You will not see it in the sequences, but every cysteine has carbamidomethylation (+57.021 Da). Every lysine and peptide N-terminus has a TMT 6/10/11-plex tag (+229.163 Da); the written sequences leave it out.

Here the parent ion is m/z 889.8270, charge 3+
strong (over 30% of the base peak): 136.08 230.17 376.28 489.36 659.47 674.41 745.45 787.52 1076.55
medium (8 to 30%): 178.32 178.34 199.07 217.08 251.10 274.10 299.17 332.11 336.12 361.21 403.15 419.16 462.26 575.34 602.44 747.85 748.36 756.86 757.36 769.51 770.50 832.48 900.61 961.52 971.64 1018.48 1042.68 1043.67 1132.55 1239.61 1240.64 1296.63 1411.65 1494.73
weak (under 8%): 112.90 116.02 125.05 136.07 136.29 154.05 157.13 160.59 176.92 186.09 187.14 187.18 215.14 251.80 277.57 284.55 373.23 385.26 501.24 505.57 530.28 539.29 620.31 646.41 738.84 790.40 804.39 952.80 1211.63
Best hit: MTLVASEDYGDTLAAIQGLLK
Assignment confidence: 0.99
Formula: C113[13C]8H201N25[15N]2O37S | Bonds covered: 19 of 20 | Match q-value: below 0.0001 | Protein's organism: Homo sapiens | Observed mass: 2666.459 Da | Stretches of unproven order: T12-L13
Peak labels: 136.08 [imm. Y]; 186.09 [int(QG)]; 187.14 [int(TL-CO)]; 199.07 [int(SE-H2O)]; 215.14 [int(TL)]; 217.08 [int(SE)]; 230.17 [tag ion]; 274.10 [int(GDT)]; 299.17 [int(IQG)]; 332.11 [int(SED)]; 336.12 [int(DYG)]; 361.21 [b1]; 376.28 [y1]; 403.15 [int(ASED)]; 462.26 [b2]; 489.36 [y2]; 575.34 [b3]; 602.44 [y3]; 646.41 [a4]; 659.47 [y4]; 674.41 [b4]; 745.45 [b5]; 770.50 [y5-NH3]; 787.52 [y5]; 832.48 [b6]; 900.61 [y6]; 961.52 [b7]; 971.64 [y7]; 1042.68 [y8]; 1076.55 [b8]; 1239.61 [b9]; 1296.63 [b10]; 1411.65 [b11]

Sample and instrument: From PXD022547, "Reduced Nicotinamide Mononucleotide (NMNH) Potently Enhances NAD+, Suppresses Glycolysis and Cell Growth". Sample source (organism): Homo sapiens. Conditions of this sample: material: cultured cells. Cleaved with trypsin. Setup: Orbitrap Fusion Lumos, HCD.